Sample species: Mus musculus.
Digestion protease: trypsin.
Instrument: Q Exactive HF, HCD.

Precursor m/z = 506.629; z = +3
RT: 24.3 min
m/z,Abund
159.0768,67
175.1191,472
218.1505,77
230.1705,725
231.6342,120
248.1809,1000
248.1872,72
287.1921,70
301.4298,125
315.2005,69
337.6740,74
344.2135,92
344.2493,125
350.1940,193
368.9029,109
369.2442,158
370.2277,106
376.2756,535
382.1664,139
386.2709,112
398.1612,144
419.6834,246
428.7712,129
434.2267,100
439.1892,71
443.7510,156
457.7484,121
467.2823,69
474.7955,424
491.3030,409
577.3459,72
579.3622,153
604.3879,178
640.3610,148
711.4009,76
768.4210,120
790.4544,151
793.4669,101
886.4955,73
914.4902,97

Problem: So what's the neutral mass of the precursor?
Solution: Neutral mass = 3 × (m/z − 1.00728) = 1516.865 Da.

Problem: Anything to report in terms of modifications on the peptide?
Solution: Yes, this peptide carries a TMT 6/10/11-plex tag on the N-terminus and a TMT 6/10/11-plex tag on K10.

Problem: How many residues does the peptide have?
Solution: The peptide is 10 residues long.

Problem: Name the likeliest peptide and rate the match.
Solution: (tmt)-RPSSAGELDK(tmt)
Match confidence: confident
Lower-ranked matches: none close

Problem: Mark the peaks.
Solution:
| m/z | ion |
|---|---|
| 230.1705 | whole tag |
| 376.2756 | y1 |
| 491.3030 | y2 |
| 604.3879 | y3 |
| 790.4544 | y5 |
| 640.3610 | b4-NH3 |
| 457.7484 | b7^2+ |
| 768.4210 | b6-NH3 |
| 386.2709 | b1 |
| 914.4902 | b7 |
| 711.4009 | b5-NH3 |
| 886.4955 | a7 |